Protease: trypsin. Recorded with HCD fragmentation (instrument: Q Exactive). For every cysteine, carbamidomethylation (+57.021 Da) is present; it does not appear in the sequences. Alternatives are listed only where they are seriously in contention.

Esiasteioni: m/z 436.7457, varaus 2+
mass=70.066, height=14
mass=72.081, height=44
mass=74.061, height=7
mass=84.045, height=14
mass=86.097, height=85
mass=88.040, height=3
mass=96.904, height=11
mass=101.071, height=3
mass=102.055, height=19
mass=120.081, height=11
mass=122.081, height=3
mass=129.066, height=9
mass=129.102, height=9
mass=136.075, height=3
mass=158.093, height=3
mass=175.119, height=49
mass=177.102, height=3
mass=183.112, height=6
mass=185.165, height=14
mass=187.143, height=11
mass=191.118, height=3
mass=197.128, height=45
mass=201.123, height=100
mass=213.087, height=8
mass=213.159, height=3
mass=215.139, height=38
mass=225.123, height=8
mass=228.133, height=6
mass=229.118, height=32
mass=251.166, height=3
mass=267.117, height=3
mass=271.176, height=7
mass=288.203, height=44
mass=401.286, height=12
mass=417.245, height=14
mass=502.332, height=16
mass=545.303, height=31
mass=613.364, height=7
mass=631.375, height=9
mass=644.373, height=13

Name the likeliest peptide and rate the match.
1. DLVQEIR 98%

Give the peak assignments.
{"immonium V": 72.08, "immonium E-H2O": 84.05, "immonium L/I": 86.10, "a_1": 88.04, "immonium Q": 101.07, "immonium E": 102.06, "y_1-NH3": 158.09, "y_1": 175.12, "internal LV-CO": 185.17, "a_2": 201.12, "internal LV": 213.16, "internal VQ": 228.13, "b_2": 229.12, "y_2-NH3": 271.18, "y_2": 288.20, "y_3": 417.25, "y_4": 545.30, "y_5": 644.37}

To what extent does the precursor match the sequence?
From the calculated m/z, 436.7454, an error of +0.6 ppm follows.

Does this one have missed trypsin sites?
Zero.